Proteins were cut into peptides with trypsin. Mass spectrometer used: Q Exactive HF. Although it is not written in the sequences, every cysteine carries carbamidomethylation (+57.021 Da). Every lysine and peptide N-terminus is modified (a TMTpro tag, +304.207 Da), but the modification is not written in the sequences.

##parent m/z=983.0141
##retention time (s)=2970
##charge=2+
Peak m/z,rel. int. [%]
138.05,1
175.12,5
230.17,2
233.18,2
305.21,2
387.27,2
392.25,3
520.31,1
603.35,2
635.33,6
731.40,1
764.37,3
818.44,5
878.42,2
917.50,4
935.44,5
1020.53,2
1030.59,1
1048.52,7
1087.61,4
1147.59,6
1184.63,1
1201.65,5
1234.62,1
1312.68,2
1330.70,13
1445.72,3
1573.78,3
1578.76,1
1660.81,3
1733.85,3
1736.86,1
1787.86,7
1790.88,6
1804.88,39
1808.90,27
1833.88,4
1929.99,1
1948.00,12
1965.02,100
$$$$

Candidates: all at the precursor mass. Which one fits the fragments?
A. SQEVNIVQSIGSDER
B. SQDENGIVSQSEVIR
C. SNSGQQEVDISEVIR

B

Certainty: 0.99
Marked peaks: prec = 1965.02, y12 = 1330.70, b7 = 1048.52, b3 = 635.33, b8 = 1147.59, y1 = 175.12, b6 = 935.44, y11 = 1201.65, y7 = 818.44, y8 = 917.50, y10 = 1087.61, y13 = 1445.72, b1 = 392.25, y14 = 1573.78, b4 = 764.37, b5 = 878.42, y3 = 387.27, a7 = 1020.53, y12-H2O = 1312.68, cleaved tag = 305.21, y5 = 603.35, b2 = 520.31, b9 = 1234.62, y9 = 1030.59, y6 = 731.40, y11-NH3 = 1184.63, b12 = 1578.76